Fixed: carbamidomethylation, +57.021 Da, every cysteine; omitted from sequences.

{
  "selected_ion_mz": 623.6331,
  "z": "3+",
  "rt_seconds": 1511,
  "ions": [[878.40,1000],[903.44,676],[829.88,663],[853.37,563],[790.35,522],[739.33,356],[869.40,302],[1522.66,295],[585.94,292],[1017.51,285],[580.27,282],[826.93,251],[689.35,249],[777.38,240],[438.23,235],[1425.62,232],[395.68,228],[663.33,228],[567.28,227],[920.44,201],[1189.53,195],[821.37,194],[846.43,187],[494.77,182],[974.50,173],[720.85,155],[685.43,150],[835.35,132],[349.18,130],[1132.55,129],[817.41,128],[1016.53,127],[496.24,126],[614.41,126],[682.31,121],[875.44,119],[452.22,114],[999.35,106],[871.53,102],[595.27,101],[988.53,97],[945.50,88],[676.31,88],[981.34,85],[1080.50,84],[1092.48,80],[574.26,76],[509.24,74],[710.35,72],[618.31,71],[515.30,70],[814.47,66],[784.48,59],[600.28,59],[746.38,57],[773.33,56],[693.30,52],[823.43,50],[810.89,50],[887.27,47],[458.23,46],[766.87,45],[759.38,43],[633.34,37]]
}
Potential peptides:
- LPSYRGDNINGDAFDSK, probability 99%
Chemical formula: C80H121N23O29; Precursor error: +4.0 ppm; Bond coverage: 10 of 16; Neutral mass: 1867.877 Da; Stretches of unproven order: S3-D7, D15-K17
Ions assigned: y3 = 349.18 | b8++ = 452.22 | y4 = 496.24 | y5 = 567.28 | int(PSYRGD) = 676.31 | y6 = 682.31 | y7 = 739.33 | y15-NH3++ = 821.37 | y15++ = 829.88 | y8 = 853.37 | y16-H2O++ = 869.40 | a8 = 875.44 | y16++ = 878.40 | b8 = 903.44 | a9 = 988.53 | b9 = 1016.53 | y10 = 1080.50

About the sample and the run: Source organism: Arabidopsis thaliana. Sample conditions: material: rosette leaf, StrepTactin affinity eluate. The protease here was trypsin. The mass spectrometer used for acquisition was Q Exactive.